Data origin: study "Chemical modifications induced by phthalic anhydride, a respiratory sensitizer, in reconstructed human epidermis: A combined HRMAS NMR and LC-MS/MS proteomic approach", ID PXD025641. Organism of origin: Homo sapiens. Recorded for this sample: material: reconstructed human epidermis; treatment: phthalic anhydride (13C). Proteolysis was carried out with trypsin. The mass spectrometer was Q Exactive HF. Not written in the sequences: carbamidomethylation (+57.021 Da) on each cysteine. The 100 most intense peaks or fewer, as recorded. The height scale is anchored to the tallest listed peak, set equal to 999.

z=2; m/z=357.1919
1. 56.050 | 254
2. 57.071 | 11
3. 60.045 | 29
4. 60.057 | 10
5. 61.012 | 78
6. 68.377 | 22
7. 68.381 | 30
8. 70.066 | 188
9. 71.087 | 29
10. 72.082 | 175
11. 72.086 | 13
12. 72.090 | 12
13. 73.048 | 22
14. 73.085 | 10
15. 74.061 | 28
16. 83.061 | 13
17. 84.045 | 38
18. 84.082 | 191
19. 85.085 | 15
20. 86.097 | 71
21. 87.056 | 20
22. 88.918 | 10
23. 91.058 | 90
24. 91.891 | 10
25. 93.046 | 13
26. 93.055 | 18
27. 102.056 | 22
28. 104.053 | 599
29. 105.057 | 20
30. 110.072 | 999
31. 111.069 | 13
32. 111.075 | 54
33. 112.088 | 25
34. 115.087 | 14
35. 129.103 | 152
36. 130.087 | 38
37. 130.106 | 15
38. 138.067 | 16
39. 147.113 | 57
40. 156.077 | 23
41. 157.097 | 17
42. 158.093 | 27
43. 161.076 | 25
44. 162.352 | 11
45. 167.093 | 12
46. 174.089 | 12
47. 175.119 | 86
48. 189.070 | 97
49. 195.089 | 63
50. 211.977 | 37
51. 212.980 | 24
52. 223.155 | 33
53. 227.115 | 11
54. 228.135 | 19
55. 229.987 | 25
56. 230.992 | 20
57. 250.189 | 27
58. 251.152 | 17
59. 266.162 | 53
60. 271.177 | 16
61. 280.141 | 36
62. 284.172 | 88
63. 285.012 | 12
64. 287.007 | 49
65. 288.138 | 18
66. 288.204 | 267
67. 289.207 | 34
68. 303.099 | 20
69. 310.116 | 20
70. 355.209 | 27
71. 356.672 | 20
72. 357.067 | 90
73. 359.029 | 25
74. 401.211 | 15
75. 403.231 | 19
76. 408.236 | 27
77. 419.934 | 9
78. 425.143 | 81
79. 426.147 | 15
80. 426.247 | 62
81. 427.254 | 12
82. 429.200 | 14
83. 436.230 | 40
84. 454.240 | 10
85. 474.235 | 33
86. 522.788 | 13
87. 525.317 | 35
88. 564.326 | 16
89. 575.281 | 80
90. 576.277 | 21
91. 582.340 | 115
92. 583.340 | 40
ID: MGVAAHK - 0.99
Modified residues: none; Molecular formula: C30H52N10O8S; Mass error: +0.3 ppm; Cleavages seen: 6 of 6; Protein: Protein S100-A8 (S100A8, P05109); Position in protein: 78-84; Taxon: Homo sapiens; Precursor neutral mass: 712.369 Da
Fragment ions:
m/z 72.082: Imm-V
m/z 84.082: Imm-K-NH3
m/z 85.085: Imm-K-NH3 isotope
m/z 104.053: Imm-M
m/z 105.057: Imm-M isotope
m/z 110.072: Imm-H
m/z 111.075: Imm-H isotope
m/z 129.103: y1-H2O+
m/z 130.087: y1-NH3+
m/z 130.106: y1-H2O+ isotope
m/z 147.113: y1+
m/z 157.097: internal GV
m/z 161.076: a2+
m/z 189.070: b2+
m/z 228.135: internal GVA
m/z 266.162: y2-H2O+
m/z 280.141: internal AAH
m/z 284.172: y2+
m/z 288.138: b3+
m/z 355.209: y3+
m/z 408.236: y4-H2O+
m/z 426.247: y4+
m/z 427.254: y4+ isotope
m/z 525.317: y5+
m/z 582.340: y6+
m/z 583.340: y6+ isotope